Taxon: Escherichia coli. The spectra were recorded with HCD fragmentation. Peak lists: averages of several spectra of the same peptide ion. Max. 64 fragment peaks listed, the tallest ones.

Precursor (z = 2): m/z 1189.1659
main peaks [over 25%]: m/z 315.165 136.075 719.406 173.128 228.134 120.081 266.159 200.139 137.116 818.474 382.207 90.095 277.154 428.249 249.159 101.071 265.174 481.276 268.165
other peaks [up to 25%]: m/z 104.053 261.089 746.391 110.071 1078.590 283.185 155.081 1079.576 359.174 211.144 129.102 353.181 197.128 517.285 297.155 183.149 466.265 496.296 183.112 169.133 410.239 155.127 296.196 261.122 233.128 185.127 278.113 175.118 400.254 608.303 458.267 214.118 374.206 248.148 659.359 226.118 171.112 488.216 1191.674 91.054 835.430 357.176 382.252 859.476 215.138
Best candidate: R[Label:13C(6)15N(4)]PQVLDVPYLLSIQLDSFQK[Label:13C(6)15N(2)], high
Share of listed intensity explained: 32%
Organism: Escherichia coli
Order taken from the database: R1-D6, P8-Y9, L11-D16, S17-F18
Peak labels:
| m/z | ion |
|---|---|
| 101.071 | imm Q |
| 120.081 | imm F |
| 136.075 | imm Y |
| 137.116 | y1-H2O |
| 155.127 | y1 |
| 265.174 | y2-H2O |
| 266.159 | y2-NH3 |
| 283.185 | y2 |
| 357.176 | internal QLD |
| 374.206 | internal PYL |
| 517.285 | y4 |
| 719.406 | b6 |
| 818.474 | b7 |
| 1078.590 | b9 |
| 1079.576 | b9 M+1 |
| 1191.674 | b10 |